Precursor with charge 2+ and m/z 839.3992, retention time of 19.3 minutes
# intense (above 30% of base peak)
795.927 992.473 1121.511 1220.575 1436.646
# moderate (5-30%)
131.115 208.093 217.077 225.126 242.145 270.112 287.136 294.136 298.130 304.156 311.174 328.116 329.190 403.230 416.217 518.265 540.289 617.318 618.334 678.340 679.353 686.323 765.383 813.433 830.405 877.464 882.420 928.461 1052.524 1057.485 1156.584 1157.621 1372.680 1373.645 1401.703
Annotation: y2 +ER at 304.156, y3 +V at 403.230, y4 +D at 518.265, y5 +V at 617.318, y8 +DLM(ox) at 992.473, y9 +E at 1121.511, y10 +V at 1220.575, y12 +SE at 1436.646, b2 +LQ at 242.145, b6 at 686.323, y2-NH3 at 287.136, y10-CH4SO at 1156.584, b2-NH3 at 225.126, b3-H2O at 311.174, p-H2O(2+) at 830.405
Potential peptides: {"LQSEVEDLM(ox)VDVER": "very high"}
Modified residues: oxidation on M9; Formula: C69H116N18O28S; Error: -5.3 ppm; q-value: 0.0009

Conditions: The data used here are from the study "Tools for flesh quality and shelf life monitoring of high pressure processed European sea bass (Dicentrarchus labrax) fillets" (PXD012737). The biological source of the sample is Dicentrarchus labrax. The sample: run type: pooled QC. Proteins were cut into peptides with trypsin. Instrument of acquisition: TripleTOF 5600.